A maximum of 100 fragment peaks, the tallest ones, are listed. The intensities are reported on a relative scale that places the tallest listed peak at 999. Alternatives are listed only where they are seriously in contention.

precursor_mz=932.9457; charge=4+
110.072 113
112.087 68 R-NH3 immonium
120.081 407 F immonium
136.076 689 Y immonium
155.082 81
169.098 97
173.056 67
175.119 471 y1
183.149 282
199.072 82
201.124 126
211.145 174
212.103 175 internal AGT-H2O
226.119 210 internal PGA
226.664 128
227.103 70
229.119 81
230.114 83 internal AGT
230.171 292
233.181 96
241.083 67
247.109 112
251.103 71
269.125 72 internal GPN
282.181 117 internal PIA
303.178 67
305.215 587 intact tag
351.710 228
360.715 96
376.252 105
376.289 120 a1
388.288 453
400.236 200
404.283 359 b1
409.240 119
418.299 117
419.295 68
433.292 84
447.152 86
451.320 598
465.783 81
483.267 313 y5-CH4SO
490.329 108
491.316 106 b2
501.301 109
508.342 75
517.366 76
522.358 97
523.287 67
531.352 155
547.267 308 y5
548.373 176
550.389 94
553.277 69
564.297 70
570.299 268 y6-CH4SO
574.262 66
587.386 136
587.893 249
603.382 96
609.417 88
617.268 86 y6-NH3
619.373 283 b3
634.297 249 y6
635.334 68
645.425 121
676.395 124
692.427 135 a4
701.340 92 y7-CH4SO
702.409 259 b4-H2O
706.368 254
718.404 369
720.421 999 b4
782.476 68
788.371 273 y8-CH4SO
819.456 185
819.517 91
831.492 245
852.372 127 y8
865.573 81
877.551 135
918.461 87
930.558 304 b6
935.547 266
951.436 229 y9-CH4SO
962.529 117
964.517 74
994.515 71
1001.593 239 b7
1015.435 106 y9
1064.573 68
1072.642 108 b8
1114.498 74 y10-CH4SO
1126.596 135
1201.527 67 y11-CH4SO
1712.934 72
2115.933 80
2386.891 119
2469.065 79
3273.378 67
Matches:
#1 (tmtpro)-VSQTPIAAGTGPNFSLSDLESSSYYSMSPGAM(ox)R [0.90]
Modifications: a TMTpro tag on the N-terminus and oxidation on M32 | Monoisotopic mass: 3727.7670 Da | Precursor error: -3.6 ppm | Share of listed intensity explained: 47% | Bonds covered: 12 of 32 | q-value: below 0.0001 | Source protein: Nuclear factor 1 A-type (NFIA, Q12857) | Position in protein: 231-263

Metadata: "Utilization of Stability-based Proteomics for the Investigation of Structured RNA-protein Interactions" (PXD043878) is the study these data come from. Taxonomy: Homo sapiens. The digesting enzyme was trypsin. The instrument in this experiment was Orbitrap Exploris 480; ions were fragmented by HCD.